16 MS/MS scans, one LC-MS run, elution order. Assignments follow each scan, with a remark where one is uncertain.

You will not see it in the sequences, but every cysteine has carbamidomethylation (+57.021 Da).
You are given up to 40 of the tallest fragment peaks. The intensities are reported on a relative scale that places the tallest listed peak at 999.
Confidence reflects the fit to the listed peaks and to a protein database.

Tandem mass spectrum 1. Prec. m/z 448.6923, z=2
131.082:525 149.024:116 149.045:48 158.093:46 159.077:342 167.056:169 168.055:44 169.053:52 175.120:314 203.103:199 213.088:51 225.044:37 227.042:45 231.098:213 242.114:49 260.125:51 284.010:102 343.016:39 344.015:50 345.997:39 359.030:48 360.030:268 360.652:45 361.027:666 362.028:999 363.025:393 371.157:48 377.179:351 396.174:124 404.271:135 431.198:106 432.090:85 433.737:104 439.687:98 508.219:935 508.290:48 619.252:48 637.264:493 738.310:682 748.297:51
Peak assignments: 175.120: y1+ +R | 377.179: y3+ +SD | 508.219: y4+ +M | 637.264: y5+ +E | 738.310: y6+ +T | 159.077: b2+ +SA | 260.125: b3+ +T | 158.093: y1-NH3+ | 619.252: y5-H2O+ | 360.652: y6-H2O++ | 396.174: y7-H2O++ | 242.114: b3-H2O+ | 371.157: b4-H2O+ | 131.082: a2+ | 439.687: prec-H2O++ | 203.103: int. TE-CO | 213.088: int. TE-H2O | 231.098: int. TE
Call: SATEMSDR [99%]
Calculated monoisotopic mass: 895.3705 Da

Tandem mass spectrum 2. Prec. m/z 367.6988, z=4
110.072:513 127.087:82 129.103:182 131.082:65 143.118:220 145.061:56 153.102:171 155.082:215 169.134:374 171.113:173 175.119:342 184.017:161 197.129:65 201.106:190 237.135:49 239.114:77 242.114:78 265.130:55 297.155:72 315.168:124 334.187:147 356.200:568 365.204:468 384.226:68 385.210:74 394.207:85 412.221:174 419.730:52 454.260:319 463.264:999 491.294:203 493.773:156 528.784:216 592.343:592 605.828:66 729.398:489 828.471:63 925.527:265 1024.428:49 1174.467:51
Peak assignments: 175.119: y1+ +R | 491.294: y4+ +TSK | 592.343: y5+ +T | 729.398: y6+ +H | 365.204: y6++ | 828.471: y7+ +V | 925.527: y8+ +P | 463.264: y8++ | 528.784: y9++ +M | 385.210: y10+++ +P | 605.828: y11++ +G | 171.113: b2+ +VA | 315.168: b4+ +SG | 412.221: b5+ +P | 356.200: y6-H2O++ | 454.260: y8-H2O++ | 153.102: b2-H2O+ | 297.155: b4-H2O+ | 394.207: b5-H2O+ | 143.118: a2+ | 384.226: a5+ | 127.087: int. GP-CO | 145.061: int. SG | 155.082: int. GP | 169.134: int. PV-CO | 197.129: int. PV | 237.135: int. VH | 239.114: int. HT | 242.114: int. SGP | 334.187: int. PVH | 110.072: imm H
Call: VASGPMPVHTTSKR [99%]
Calculated monoisotopic mass: 1466.7664 Da

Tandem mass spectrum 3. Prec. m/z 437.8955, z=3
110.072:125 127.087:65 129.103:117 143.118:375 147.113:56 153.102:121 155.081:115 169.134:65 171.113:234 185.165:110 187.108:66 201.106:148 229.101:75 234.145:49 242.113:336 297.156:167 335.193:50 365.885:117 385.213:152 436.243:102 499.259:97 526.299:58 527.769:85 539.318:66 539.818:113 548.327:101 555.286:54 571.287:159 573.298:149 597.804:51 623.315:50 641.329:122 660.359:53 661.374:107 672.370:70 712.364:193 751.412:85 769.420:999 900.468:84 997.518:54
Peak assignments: 147.113: y1+ +K | 234.145: y2+ +S | 335.193: y3+ +T | 436.243: y4+ +T | 573.298: y5+ +H | 672.370: y6+ +V | 769.420: y7+ +P | 385.213: y7++ | 900.468: y8+ +M | 997.518: y9+ +P | 499.259: y9++ | 527.769: y10++ +G | 571.287: y11++ +S | 171.113: b2+ +VA | 129.103: y1-H2O+ | 555.286: y5-H2O+ | 751.412: y7-H2O+ | 597.804: y12-H2O++ | 153.102: b2-H2O+ | 297.156: b4-H2O+ | 143.118: a2+ | 127.087: int. GP-CO | 155.081: int. GP | 201.106: int. PM-CO | 229.101: int. PM | 242.113: int. SGP | 623.315: int. PVHTTS | 110.072: imm H
Call: VASGPMPVHTTSK [99%]
Calculated monoisotopic mass: 1310.6653 Da

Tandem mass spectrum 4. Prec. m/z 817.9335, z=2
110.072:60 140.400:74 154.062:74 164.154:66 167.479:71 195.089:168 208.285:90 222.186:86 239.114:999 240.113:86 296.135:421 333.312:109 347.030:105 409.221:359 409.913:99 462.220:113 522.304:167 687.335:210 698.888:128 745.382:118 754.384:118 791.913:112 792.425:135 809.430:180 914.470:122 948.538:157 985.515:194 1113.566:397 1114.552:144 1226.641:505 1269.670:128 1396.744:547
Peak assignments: 462.220: y4+ | 687.335: y6+ +PQ | 914.470: y8+ +AR | 985.515: y9+ +A | 1113.566: y10+ +Q | 1226.641: y11+ +L | 1396.744: y13+ +GL | 698.888: y13++ | 239.114: b2+ +TH | 296.135: b3+ +G | 409.221: b4+ +L | 522.304: b5+ +L | 792.425: b8+ +QAA | 948.538: b9+ +R | 809.430: prec-NH3++ | 195.089: int. HG | 110.072: imm H
Call: THGLLQAARPQAQ[Deamidated]DK [90%] or THGLLQAARPQ[Deamidated]AQDK [5%]
Calculated monoisotopic mass: 1633.8536 Da

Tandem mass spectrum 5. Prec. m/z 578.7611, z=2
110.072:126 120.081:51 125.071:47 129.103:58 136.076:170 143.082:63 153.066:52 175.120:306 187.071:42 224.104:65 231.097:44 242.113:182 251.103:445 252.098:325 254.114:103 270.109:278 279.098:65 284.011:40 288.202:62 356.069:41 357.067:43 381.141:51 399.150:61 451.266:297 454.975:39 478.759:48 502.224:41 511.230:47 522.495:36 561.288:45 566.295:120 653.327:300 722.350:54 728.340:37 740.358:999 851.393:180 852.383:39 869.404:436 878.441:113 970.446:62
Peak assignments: 175.120: y1+ +R | 288.202: y2+ +L | 451.266: y3+ +Y | 566.295: y4+ +D | 653.327: y5+ +S | 740.358: y6+ +S | 869.404: y7+ +E | 970.446: y8+ +T | 187.071: b2+ +[Acetyl]-GS | 722.350: y6-H2O+ | 851.393: y7-H2O+ | 852.383: y7-NH3+ | 270.109: b3-H2O+ | 399.150: b4-H2O+ | 231.097: int. TE | 251.103: int. DY-CO | 279.098: int. DY | 136.076: imm Y
Call: [Acetyl]-GSTESSDYLR [99%]
Calculated monoisotopic mass: 1155.5044 Da

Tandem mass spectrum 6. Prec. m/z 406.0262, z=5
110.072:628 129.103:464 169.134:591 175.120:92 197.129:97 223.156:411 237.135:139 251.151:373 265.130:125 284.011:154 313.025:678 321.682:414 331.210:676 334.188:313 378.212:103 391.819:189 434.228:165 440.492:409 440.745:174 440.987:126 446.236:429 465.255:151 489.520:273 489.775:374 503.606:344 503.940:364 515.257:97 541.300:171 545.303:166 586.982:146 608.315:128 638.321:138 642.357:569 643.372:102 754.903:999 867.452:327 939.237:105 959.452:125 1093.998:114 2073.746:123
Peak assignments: 175.120: y1+ +R | 331.210: y3+ +VG | 446.236: y4+ +D | 545.303: y5+ +V | 642.357: y6+ +P | 321.682: y6++ | 754.903: y13++ | 503.606: y13+++ | 541.300: y14+++ +L | 586.982: y15+++ +H | 391.819: y17^5 +PV | 169.134: int. PV-CO | 197.129: int. PV | 223.156: int. HL-CO | 237.135: int. VH | 251.151: int. HL | 334.188: int. PVH | 608.315: int. PQRPE | 110.072: imm H | 503.940: y13+++ isotope
Call: APVHLPQRPEMKPVDVGR [90%]
Calculated monoisotopic mass: 2025.0942 Da

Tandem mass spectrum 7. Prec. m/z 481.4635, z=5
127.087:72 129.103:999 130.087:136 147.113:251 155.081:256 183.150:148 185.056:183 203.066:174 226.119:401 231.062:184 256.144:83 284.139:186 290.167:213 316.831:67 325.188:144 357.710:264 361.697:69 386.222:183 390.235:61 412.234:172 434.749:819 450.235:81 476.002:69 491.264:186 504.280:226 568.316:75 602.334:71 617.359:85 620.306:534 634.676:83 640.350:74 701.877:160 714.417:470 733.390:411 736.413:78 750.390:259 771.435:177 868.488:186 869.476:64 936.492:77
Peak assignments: 147.113: y1+ +K | 390.235: y3+ +KD | 504.280: y4+ +N | 617.359: y5+ +L | 714.417: y6+ +P | 357.710: y6++ | 771.435: y7+ +G | 386.222: y7++ | 868.488: y8+ +P | 434.749: y8++ | 290.167: y8+++ | 129.103: y1-H2O+ | 130.087: y1-NH3+ | 750.390: b6-H2O+ | 602.334: b10-NH3++ | 701.877: b12-H2O++ | 127.087: int. PG-CO | 155.081: int. PG | 226.119: int. PQ | 256.144: int. PW-CO | 284.139: int. PW | 325.188: int. PQV | 412.234: int. KPW | 736.413: int. PWKPQV
Call: ENLKPWKPQVEANPGPLNKDK via the M+1 peak [90%]
Calculated monoisotopic mass: 2401.2754 Da

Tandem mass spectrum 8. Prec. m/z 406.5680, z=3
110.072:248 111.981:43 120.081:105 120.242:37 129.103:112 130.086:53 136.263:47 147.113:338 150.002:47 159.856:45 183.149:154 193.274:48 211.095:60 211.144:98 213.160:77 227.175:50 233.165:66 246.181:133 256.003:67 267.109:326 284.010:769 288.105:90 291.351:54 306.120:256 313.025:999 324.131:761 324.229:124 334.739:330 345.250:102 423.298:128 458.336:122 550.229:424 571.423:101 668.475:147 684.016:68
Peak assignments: 147.113: y1+ +K | 246.181: y2+ +V | 345.250: y3+ +V | 458.336: y4+ +L | 571.423: y5+ +L | 668.475: y6+ +P | 334.739: y6++ | 267.109: b2+ +HQ[Deamidated] | 324.131: b3+ +G | 211.095: b4++ +P | 550.229: b5+ +E | 129.103: y1-H2O+ | 130.086: y1-NH3+ | 306.120: b3-H2O+ | 183.149: int. PL-CO | 211.144: int. PL | 213.160: int. LV | 227.175: int. LL | 324.229: int. PLL | 423.298: int. PLLV | 110.072: imm H
Call: HQ[Deamidated]GPEPLLVVK [99%]
Calculated monoisotopic mass: 1216.6816 Da

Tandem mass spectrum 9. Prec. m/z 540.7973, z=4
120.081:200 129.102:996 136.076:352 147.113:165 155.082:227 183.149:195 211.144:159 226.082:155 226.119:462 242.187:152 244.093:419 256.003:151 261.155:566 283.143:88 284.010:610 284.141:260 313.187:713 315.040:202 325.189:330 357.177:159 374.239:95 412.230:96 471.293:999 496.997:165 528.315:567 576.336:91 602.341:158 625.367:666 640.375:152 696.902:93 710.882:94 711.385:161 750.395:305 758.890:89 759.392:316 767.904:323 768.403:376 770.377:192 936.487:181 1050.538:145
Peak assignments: 147.113: y1+ +K | 261.155: y2+ +N | 374.239: y3+ +L | 471.293: y4+ +P | 528.315: y5+ +G | 625.367: y6+ +P | 313.187: y6++ | 244.093: b2+ +EN | 357.177: b3+ +L | 768.403: b6+ +KPW | 710.882: b12++ | 767.904: b13++ +N | 129.102: y1-H2O+ | 226.082: b2-H2O+ | 750.395: b6-H2O+ | 759.392: b13-NH3++ | 155.082: int. PG | 183.149: int. PL-CO | 211.144: int. PL | 226.119: int. PQ | 242.187: int. LK | 284.141: int. PW | 325.189: int. PQV | 711.385: b12++ isotope
Call: ENLKPWKPQVEANPGPLNK via the M+1 peak [70%] or ENLKPWKPRAEANPGPLNK via the M+1 peak [20%]

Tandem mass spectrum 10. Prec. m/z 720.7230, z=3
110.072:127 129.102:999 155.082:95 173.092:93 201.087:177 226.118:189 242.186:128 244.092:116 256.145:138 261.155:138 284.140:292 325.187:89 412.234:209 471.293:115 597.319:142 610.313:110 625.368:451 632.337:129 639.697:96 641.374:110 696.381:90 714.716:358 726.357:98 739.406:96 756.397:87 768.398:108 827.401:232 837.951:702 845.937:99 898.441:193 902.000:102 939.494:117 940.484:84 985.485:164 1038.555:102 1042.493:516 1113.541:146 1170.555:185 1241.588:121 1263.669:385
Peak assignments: 261.155: y2+ +NK | 471.293: y4+ +PL | 625.368: y6+ +PG | 739.406: y7+ +N | 939.494: y9+ +EA | 1038.555: y10+ +V | 1263.669: y12+ +PQ | 632.337: y12++ | 696.381: y13++ +K | 837.951: y15++ +PW | 902.000: y16++ +K | 244.092: b2+ +EN | 768.398: b6+ | 129.102: y1-H2O+ | 256.145: y5-NH3++ | 714.716: prec-NH3+++ | 325.187: int. PQV | 412.234: int. KPW
Call: ENLKPWKPQVEANPGPLNK via the M+1 peak [75%] or EN[Deamidated]LKPWKPQVEANPGPLNK [15%]

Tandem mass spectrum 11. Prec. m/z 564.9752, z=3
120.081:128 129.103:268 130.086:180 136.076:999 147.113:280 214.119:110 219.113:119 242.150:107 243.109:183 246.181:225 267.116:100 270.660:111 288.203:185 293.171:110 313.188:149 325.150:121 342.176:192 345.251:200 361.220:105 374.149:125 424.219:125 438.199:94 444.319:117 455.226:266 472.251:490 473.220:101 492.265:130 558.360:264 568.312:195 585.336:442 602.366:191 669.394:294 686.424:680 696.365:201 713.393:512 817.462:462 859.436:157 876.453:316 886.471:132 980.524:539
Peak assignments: 147.113: y1+ +K | 246.181: y2+ +V | 345.251: y3+ +V | 444.319: y4+ +V | 558.360: y5+ +N | 686.424: y6+ +Q | 817.462: y7+ +M | 980.524: y8+ +Y | 472.251: b4+ | 585.336: b5+ +L | 293.171: b5++ | 713.393: b6+ +Q | 876.453: b7+ +Y | 129.103: y1-H2O+ | 130.086: y1-NH3+ | 669.394: y6-NH3+ | 455.226: b4-NH3+ | 568.312: b5-NH3+ | 696.365: b6-NH3+ | 859.436: b7-NH3+ | 214.119: int. NV | 242.150: int. QL | 243.109: int. NQ | 313.188: int. NVV | 342.176: int. QNV | 374.149: int. MQN | 473.220: int. MQNV | 136.076: imm Y
Call: KTNQLQYMQNVVVK [99%]
Calculated monoisotopic mass: 1691.9029 Da

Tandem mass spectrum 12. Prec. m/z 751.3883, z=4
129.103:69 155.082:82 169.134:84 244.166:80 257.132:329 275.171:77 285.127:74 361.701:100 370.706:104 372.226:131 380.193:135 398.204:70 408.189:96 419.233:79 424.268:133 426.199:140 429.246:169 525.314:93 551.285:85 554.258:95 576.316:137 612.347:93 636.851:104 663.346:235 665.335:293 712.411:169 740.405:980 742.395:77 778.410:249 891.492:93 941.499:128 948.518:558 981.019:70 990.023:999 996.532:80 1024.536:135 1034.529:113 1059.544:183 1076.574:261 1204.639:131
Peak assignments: 275.171: y3+ +GAK | 372.226: y4+ +P | 429.246: y5+ +G | 576.316: y6+ +F | 663.346: y7+ +S | 1034.529: y11+ | 1204.639: y13+ +GL | 941.499: y20++ | 990.023: y21++ +P | 1024.536: b9+ | 129.103: y1-H2O+ | 981.019: y21-H2O++ | 996.532: a9+
Call: [Acetyl]-RPAVTSLPCPPAATHSLGLGSNLSFGPGAK [90%]
Calculated monoisotopic mass: 3001.5444 Da

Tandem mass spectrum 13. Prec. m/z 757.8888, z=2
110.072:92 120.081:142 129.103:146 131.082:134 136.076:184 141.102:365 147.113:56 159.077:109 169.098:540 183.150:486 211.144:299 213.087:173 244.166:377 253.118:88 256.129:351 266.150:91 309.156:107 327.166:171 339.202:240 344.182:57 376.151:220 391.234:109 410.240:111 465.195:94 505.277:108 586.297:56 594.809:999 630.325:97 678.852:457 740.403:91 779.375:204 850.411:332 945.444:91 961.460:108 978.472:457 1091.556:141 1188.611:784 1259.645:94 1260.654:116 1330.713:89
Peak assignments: 147.113: y1+ +K | 244.166: y2+ +P | 391.234: y3+ +F | 779.375: y6+ +CLN[Deamidated] | 850.411: y7+ +A | 978.472: y8+ +Q | 1091.556: y9+ +I | 1188.611: y10+ +P | 594.809: y10++ | 1259.645: y11+ +A | 630.325: y11++ | 678.852: y12++ +P | 159.077: b2+ +SA | 256.129: b3+ +P | 327.166: b4+ +A | 129.103: y1-H2O+ | 586.297: y10-NH3++ | 309.156: b4-H2O+ | 131.082: a2+ | 141.102: int. AP-CO | 169.098: int. AP | 183.150: int. PI-CO | 211.144: int. PI | 266.150: int. PAP | 339.202: int. PIQ | 410.240: int. APIQ | 120.081: imm F | 1260.654: y11+ isotope
Call: SAPAPIQACLN[Deamidated]FPK [99%]
Calculated monoisotopic mass: 1513.7599 Da

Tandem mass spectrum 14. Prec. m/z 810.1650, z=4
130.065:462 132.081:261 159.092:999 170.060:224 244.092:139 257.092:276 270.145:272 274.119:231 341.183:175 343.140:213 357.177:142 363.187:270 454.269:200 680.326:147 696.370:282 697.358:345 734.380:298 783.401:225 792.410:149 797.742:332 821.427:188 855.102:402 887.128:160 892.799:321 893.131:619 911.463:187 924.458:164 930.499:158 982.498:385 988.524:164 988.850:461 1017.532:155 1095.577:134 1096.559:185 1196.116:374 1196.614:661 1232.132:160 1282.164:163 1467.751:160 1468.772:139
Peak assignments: 363.187: y3+ +SEK | 696.370: y6+ +PHV | 783.401: y7+ +S | 911.463: y8+ +Q | 982.498: y9+ +A | 1095.577: y10+ +L | 1282.164: y24++ | 855.102: y24+++ | 892.799: y25+++ +L | 930.499: y26+++ +L | 988.524: y28+++ +SS | 1017.532: y29+++ +S | 274.119: b2+ +WS | 343.140: b3-H2O+ | 159.092: imm W | 893.131: y25+++ isotope
Call: WSSSLLAAPSFHSPEKLGVFLAQSPHVSEK via the M+1 peak [90%]
Calculated monoisotopic mass: 3235.6666 Da

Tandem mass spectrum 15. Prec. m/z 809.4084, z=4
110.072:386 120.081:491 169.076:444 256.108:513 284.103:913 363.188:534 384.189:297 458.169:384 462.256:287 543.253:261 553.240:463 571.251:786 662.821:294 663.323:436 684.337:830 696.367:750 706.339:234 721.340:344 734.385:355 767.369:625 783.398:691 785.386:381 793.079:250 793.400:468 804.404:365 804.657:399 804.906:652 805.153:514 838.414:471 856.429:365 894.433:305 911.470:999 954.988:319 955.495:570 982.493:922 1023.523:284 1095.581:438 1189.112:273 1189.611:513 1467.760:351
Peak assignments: 363.188: y3+ +SEK | 462.256: y4+ +V | 696.367: y6+ +PH | 783.398: y7+ +S | 911.470: y8+ +Q | 982.493: y9+ +A | 1095.581: y10+ +L | 1467.760: y14+ | 734.385: y14++ | 954.988: y18++ | 1023.523: y19++ +H | 1189.112: y22++ +PSF | 793.079: y22+++ | 955.495: b9+ | 894.433: y8-NH3+ | 804.906: prec-H2O++++ | 805.153: prec-NH3++++ | 384.189: int. AQSP | 110.072: imm H | 120.081: imm F | 1189.611: y22++ isotope
Call: [Acetyl]-WSSSLLAAPSFHSPEKPGAFLAQSPHVSEK [90%]
Calculated monoisotopic mass: 3233.6146 Da

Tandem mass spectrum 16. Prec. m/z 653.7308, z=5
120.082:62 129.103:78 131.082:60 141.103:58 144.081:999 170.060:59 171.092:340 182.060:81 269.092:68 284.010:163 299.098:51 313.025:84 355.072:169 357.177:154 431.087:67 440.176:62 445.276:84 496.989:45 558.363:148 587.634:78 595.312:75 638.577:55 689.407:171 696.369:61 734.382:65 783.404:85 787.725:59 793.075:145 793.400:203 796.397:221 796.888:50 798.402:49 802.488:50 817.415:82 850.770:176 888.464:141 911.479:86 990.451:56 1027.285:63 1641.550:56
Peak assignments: 696.369: y6+ | 783.404: y7+ +S | 734.382: y14++ | 911.479: y17++ +PEK | 793.075: y22+++ | 817.415: b7+ | 888.464: b8+ +A | 129.103: y1-H2O+ | 120.082: imm F
Call: [Acetyl]-WSSSLLTAPSFHSPEKPGAFLAQSPHVSEK [60%]

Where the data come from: In terms of species, the sample is from Homo sapiens. Digestion: trypsin. Fragmented using HCD.